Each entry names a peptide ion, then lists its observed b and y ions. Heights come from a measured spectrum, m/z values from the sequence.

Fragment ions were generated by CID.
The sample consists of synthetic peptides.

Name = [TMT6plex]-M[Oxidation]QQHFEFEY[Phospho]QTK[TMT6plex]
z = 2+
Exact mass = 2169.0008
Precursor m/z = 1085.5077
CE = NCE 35
mass	norm. int.	Annotation
376.276	0.20	y1
377.206	0.09	b1
477.323	0.14	y2
505.264	0.04	b2
523.750	0.03	b6^2
597.284	0.02	b7^2
605.382	0.11	y3
627.286	0.01	y7^2
633.323	0.17	b3
769.350	0.03	y9^2
770.382	0.20	b4
847.350	0.02	b10^2
848.412	0.30	y4
897.409	0.06	y11^2
917.450	0.22	b5
977.454	0.09	y5
1046.493	1.00	b6
1124.523	0.40	y6
1193.561	0.13	b7
1253.565	0.03	y7
1322.604	0.17	b8
1400.634	0.41	y8
1537.693	0.32	y9
1565.633	0.05	b9
1665.751	0.03	y10
1693.692	0.06	b10
1793.810	0.02	y11
1794.740	0.03	b11

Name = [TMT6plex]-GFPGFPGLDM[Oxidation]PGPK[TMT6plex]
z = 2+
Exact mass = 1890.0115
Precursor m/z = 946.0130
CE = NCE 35
mass	norm. int.	Annotation
287.192	0.03	b1
376.276	0.03	y1
434.260	0.25	b2
473.328	0.14	y2
530.350	0.13	y3
531.313	0.03	b3
578.815	0.06	y9^2
588.334	0.07	b4
627.403	0.41	y4
652.350	0.01	y10^2
729.387	0.12	y12^2
735.403	0.57	b5
774.438	0.49	y5
802.921	0.06	y13^2
832.456	0.03	b6
889.477	0.08	b7
1002.561	0.08	b8
1059.571	0.02	y8
1117.588	1.00	b9
1156.623	0.39	y9
1264.623	0.15	b10
1303.692	0.02	y10
1360.713	0.02	y11
1361.676	0.01	b11
1418.698	0.03	b12
1457.766	0.21	y12
1515.750	0.01	b13
1604.834	0.01	y13

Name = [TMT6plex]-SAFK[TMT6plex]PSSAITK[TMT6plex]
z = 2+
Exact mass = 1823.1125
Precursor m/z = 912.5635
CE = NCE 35
mass	norm. int.	Annotation
317.202	0.02	b1
376.276	0.15	y1
388.239	0.04	b2
477.323	0.17	y2
535.308	0.09	b3
582.345	0.02	b7^2
590.407	0.08	y3
617.863	0.05	b8^2
645.413	0.11	y8^2
661.445	0.09	y4
674.405	0.06	b9^2
718.948	0.09	y9^2
724.929	0.05	b10^2
748.477	0.08	y5
754.466	0.16	y10^2
835.509	0.21	y6
892.566	0.78	b4
932.561	1.00	y7
989.618	0.01	b5
1076.651	0.05	b6
1163.682	0.06	b7
1234.720	0.10	b8
1289.819	0.12	y8
1347.804	0.16	b9
1436.888	0.06	y9
1448.851	0.09	b10
1507.925	0.06	y10

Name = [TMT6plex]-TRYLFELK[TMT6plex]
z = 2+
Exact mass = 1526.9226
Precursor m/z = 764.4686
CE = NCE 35
mass	norm. int.	Annotation
331.218	0.04	b1
376.276	0.50	y1
487.319	0.23	b2
489.360	1.00	y2
520.292	0.10	b6^2
576.834	0.05	b7^2
599.363	0.08	y7^2
618.402	0.18	y3
650.382	0.16	b3
878.555	0.19	y5
910.535	0.12	b5
1039.577	0.92	b6
1041.618	0.56	y6
1152.661	0.41	b7
1197.719	0.02	y7

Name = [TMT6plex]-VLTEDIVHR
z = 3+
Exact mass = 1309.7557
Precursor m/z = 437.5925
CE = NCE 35
mass	norm. int.	Annotation
156.593	0.04	y2^2
175.119	0.16	y1
206.127	0.08	y3^2
262.669	0.25	y4^2
312.178	0.45	y2
320.182	0.26	y5^2
329.239	0.10	b1
384.704	0.03	y6^2
411.246	1.00	y3
442.323	0.19	b2
491.769	0.02	y8^2
524.330	0.22	y4
543.370	0.25	b3
568.829	0.14	b8^2
639.357	0.27	y5
672.413	0.20	b4
768.400	0.04	y6
787.440	0.54	b5
900.524	0.13	b6
999.592	0.04	b7

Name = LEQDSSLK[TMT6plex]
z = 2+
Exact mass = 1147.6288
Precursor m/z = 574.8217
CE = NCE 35
mass	norm. int.	Annotation
243.134	0.08	b2
371.193	0.13	b3
376.276	1.00	y1
453.758	0.70	y6^2
486.219	0.18	b4
489.360	0.46	y2
518.280	0.05	y7^2
660.284	0.16	b6
663.424	0.23	y4
773.368	0.26	b7
778.451	0.24	y5
906.509	0.11	y6

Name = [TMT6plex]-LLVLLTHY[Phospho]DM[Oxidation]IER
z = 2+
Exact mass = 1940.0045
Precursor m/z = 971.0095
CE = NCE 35
mass	norm. int.	Annotation
343.254	0.07	b1
417.246	0.02	y3
456.338	0.10	b2
555.407	0.12	b3
564.281	0.06	y4
580.726	0.01	y8^2
668.491	0.15	b4
679.308	0.01	y5
689.373	0.02	b9^2
743.344	0.03	y11^2
762.890	0.01	b10^2
781.575	0.12	b5
799.886	0.02	y12^2
819.432	0.03	b11^2
882.623	0.11	b6
883.954	0.07	b12^2
922.338	1.00	y6
1019.681	0.01	b7
1059.396	0.06	y7
1160.444	0.08	y8
1262.711	0.02	b8
1273.528	0.05	y9
1377.738	0.09	b9
1386.612	0.05	y10
1485.681	0.04	y11
1598.765	0.02	y12
1766.900	0.02	b12

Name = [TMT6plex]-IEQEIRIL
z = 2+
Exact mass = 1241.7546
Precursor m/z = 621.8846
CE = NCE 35
mass	norm. int.	Annotation
245.186	0.02	y2
343.254	0.10	b1
401.287	0.08	y3
472.297	0.23	b2
499.795	0.95	b6^2
514.371	0.97	y4
556.337	0.29	b7^2
600.355	0.23	b3
643.414	0.02	y5
729.398	1.00	b4
771.472	0.17	y6
842.482	0.12	b5
900.515	0.22	y7

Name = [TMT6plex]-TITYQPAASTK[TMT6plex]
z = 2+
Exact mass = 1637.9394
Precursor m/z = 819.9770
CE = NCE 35
mass	norm. int.	Annotation
331.218	0.13	b1
376.276	0.09	y1
444.302	0.19	b2
477.323	0.08	y2
545.350	0.21	b3
547.806	0.01	y8^2
564.355	0.16	y3
635.393	0.11	y4
706.430	0.06	y5
708.413	0.24	b4
803.482	1.00	y6
836.472	0.55	b5
931.541	0.15	y7
933.524	0.03	b6
1004.561	0.06	b7
1075.599	0.07	b8
1094.604	0.16	y8
1162.631	0.03	b9
1195.652	0.20	y9
1263.678	0.02	b10
1308.736	0.07	y10

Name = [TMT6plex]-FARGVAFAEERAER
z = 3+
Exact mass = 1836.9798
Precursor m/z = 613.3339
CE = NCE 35
mass	norm. int.	Annotation
175.119	0.04	y1
266.154	0.06	y4^2
302.692	0.02	b3^2
304.162	0.01	y2
330.675	0.18	y5^2
375.199	0.06	y3
377.239	0.01	b1
380.737	0.01	b5^2
416.256	0.02	b6^2
448.276	0.02	b2
489.790	0.04	b7^2
504.249	0.04	y8^2
525.308	0.06	b8^2
531.300	0.02	y4
539.767	0.02	y9^2
589.830	0.16	b9^2
617.812	0.01	y11^2
654.351	0.10	b10^2
660.342	0.02	y5
661.398	0.02	b4
731.381	0.04	y13^2
732.401	0.11	b11^2
760.467	0.02	b5
767.920	0.06	b12^2
789.385	0.02	y6
831.504	0.06	b6
832.441	1.00	b13^2
1078.528	0.01	y9
1178.652	0.09	b9
1307.695	0.02	b10

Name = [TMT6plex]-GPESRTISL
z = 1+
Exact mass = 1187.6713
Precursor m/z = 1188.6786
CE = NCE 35
mass	norm. int.	Annotation
513.287	0.15	b3
589.367	0.04	y5
600.319	0.06	b4
676.399	1.00	y6
756.420	0.24	b5
857.468	0.09	b6
902.494	0.13	y8
970.552	0.14	b7
1057.584	0.28	b8

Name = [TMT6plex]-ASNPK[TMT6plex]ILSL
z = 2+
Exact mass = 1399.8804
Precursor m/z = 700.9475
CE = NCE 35
mass	norm. int.	Annotation
301.207	0.06	b1
388.239	0.05	b2
478.800	0.31	b5^2
502.282	0.17	b3
535.342	0.50	b6^2
591.884	1.00	b7^2
599.335	0.01	b4
635.400	0.42	b8^2
802.560	0.02	y5
899.613	0.24	y6
956.593	0.01	b5
1013.656	0.06	y7
1069.677	0.01	b6
1100.688	0.11	y8

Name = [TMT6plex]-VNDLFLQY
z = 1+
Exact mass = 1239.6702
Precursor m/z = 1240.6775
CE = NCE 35
mass	norm. int.	Annotation
443.282	0.05	b2
558.308	0.78	b3
671.393	0.43	b4
818.461	0.91	b5
931.545	0.90	b6
1059.604	1.00	b7